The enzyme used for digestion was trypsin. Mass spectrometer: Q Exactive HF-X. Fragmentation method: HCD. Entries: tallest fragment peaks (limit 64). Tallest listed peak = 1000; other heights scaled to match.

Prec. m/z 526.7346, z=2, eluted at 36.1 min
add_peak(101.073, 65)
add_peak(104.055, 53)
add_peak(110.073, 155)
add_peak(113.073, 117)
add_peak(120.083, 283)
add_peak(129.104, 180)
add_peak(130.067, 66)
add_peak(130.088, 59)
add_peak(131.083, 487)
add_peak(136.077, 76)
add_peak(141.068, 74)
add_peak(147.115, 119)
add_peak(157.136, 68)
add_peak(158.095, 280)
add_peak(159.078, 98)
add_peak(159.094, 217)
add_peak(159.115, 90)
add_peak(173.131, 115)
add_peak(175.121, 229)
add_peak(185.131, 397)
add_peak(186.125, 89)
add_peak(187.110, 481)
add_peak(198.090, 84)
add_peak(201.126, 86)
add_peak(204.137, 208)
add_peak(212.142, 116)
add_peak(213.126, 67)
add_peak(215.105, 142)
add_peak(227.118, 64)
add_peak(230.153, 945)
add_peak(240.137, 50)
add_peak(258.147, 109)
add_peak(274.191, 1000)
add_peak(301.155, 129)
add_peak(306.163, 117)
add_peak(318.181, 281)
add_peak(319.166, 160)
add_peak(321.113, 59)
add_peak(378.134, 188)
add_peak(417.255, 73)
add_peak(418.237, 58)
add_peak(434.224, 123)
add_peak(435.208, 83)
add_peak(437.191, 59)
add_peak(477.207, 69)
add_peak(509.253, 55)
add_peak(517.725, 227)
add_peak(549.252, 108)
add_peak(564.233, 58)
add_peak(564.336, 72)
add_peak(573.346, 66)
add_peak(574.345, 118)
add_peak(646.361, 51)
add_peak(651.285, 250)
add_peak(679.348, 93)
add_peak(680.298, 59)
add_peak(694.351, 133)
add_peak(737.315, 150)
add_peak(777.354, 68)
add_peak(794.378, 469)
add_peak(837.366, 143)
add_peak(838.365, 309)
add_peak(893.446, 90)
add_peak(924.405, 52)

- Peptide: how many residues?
  It has 10 residues.

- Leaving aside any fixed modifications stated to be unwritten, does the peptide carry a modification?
  Negative.

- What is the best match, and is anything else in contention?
  DVTGMDAGMR
Confidence: 99%
Next best: none

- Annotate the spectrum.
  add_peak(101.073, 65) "?"
add_peak(104.055, 53) "immonium M"
add_peak(110.073, 155) "?"
add_peak(113.073, 117) "?"
add_peak(120.083, 283) "?"
add_peak(129.104, 180) "?"
add_peak(130.067, 66) "?"
add_peak(130.088, 59) "?"
add_peak(131.083, 487) "?"
add_peak(136.077, 76) "?"
add_peak(141.068, 74) "?"
add_peak(147.115, 119) "?"
add_peak(157.136, 68) "?"
add_peak(158.095, 280) "y1-NH3"
add_peak(159.078, 98) "?"
add_peak(159.094, 217) "?"
add_peak(159.115, 90) "?"
add_peak(173.131, 115) "?"
add_peak(175.121, 229) "y1"
add_peak(185.131, 397) "?"
add_peak(186.125, 89) "?"
add_peak(187.110, 481) "a2"
add_peak(198.090, 84) "?"
add_peak(201.126, 86) "?"
add_peak(204.137, 208) "?"
add_peak(212.142, 116) "?"
add_peak(213.126, 67) "?"
add_peak(215.105, 142) "b2"
add_peak(227.118, 64) "?"
add_peak(230.153, 945) "?"
add_peak(240.137, 50) "internal-VTG-H2O"
add_peak(258.147, 109) "internal-VTG"
add_peak(274.191, 1000) "?"
add_peak(301.155, 129) "?"
add_peak(306.163, 117) "y2"
add_peak(318.181, 281) "?"
add_peak(319.166, 160) "?"
add_peak(321.113, 59) "?"
add_peak(378.134, 188) "?"
add_peak(417.255, 73) "?"
add_peak(418.237, 58) "?"
add_peak(434.224, 123) "y4"
add_peak(435.208, 83) "?"
add_peak(437.191, 59) "?"
add_peak(477.207, 69) "?"
add_peak(509.253, 55) "?"
add_peak(517.725, 227) "precursor-H2O^2"
add_peak(549.252, 108) "y5"
add_peak(564.233, 58) "?"
add_peak(564.336, 72) "?"
add_peak(573.346, 66) "?"
add_peak(574.345, 118) "?"
add_peak(646.361, 51) "?"
add_peak(651.285, 250) "?"
add_peak(679.348, 93) "?"
add_peak(680.298, 59) "y6"
add_peak(694.351, 133) "?"
add_peak(737.315, 150) "y7"
add_peak(777.354, 68) "?"
add_peak(794.378, 469) "?"
add_peak(837.366, 143) "?"
add_peak(838.365, 309) "y8"
add_peak(893.446, 90) "?"
add_peak(924.405, 52) "?"

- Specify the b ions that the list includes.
  b2.